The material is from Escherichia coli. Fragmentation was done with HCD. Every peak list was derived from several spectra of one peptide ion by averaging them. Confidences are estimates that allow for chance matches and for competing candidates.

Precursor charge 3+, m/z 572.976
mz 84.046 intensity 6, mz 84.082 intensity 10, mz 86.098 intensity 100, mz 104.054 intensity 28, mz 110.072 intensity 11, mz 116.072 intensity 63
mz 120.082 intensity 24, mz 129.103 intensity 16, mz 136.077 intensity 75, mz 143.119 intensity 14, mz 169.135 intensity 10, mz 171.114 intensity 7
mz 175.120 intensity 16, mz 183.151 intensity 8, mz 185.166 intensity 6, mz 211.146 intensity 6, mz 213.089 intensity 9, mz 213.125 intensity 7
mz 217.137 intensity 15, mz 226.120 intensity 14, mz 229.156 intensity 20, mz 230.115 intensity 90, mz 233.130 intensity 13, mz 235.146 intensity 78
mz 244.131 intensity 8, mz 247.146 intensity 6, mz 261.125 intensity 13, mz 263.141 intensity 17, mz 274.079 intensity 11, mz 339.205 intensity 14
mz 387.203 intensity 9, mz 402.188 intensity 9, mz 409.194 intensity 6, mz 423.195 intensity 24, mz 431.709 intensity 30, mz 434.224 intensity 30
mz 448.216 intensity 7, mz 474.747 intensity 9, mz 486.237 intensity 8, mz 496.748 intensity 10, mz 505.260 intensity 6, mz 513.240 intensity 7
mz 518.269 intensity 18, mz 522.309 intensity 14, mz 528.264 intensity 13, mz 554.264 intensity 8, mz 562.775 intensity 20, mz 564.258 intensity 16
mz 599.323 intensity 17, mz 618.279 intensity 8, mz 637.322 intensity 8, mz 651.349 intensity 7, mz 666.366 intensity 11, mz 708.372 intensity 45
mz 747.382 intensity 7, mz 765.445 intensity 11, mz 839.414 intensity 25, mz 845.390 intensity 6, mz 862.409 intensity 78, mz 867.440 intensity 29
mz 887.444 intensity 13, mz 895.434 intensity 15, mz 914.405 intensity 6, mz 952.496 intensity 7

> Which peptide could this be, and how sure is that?
1. GKYVAFVLMGESFLR (secure)

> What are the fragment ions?
m/z 84.046: imm E-H2O
m/z 84.082: imm K-NH3
m/z 86.098: imm L/I
m/z 104.054: imm M
m/z 120.082: imm F
m/z 136.077: imm Y
m/z 175.120: y_1
m/z 522.309: y_4
m/z 651.349: y_5
m/z 666.366: b_6
m/z 708.372: y_6
m/z 765.445: b_7
m/z 839.414: y_7
m/z 952.496: y_8

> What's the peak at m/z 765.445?
The peak at m/z 765.445 is assigned to b_7, which represents the first 7 residues (GKYVAFV), charge 1+.

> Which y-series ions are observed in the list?
y1, y4, y5, y6, y7 and y8.